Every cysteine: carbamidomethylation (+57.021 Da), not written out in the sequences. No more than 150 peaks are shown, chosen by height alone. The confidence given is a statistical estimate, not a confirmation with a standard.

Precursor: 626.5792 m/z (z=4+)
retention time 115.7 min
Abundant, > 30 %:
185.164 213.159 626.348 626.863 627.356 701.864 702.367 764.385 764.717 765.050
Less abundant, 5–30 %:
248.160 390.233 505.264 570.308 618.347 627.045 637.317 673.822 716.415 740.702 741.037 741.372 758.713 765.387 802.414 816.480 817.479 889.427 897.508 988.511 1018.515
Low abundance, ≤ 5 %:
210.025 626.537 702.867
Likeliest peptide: VLASASTLDKDLRDGATGNIDAATK
Estimated probability: 90%
Modifications: none
Elemental formula: C104H179N31O40
Monoisotopic mass: 2502.2926 Da
Error: -1.9 ppm
Intensity explained: 67%
Cleavages seen: 8 of 24
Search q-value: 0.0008
Protein: Large ribosomal subunit protein uL18 (rplR, Q88QL9)
Residues: 48-72
Measured neutral mass: 2502.288 Da
Order taken from the database: V1-L2, S4-D11, L12-D14, G15-N19, T24-K25
Fragment ions: a2 185.164; b2 213.159; y2 248.160; y4 390.233; y5 505.264; y6 618.347; y14²⁺ 701.864; y14²⁺ iso1 702.367; y14²⁺ iso2 702.867; y22³⁺ 740.702; y22³⁺ iso1 741.037; y22³⁺ iso2 741.372; y23³⁺ 764.385; y23³⁺ iso1 764.717; y23³⁺ iso2 765.050; y23³⁺ iso3 765.387; y11 1018.515

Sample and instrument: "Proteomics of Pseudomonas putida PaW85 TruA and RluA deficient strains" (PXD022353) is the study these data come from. Sample source (organism): Pseudomonas putida KT2440. Recorded for this sample: strain: PaW85 (KT2440 isogenic); material: whole cells; genotype: rluA deletion; medium: M9 glucose + casamino acids; time: mid-log phase. Proteins were proteolysed with trypsin. Acquisition was done on LTQ Orbitrap XL.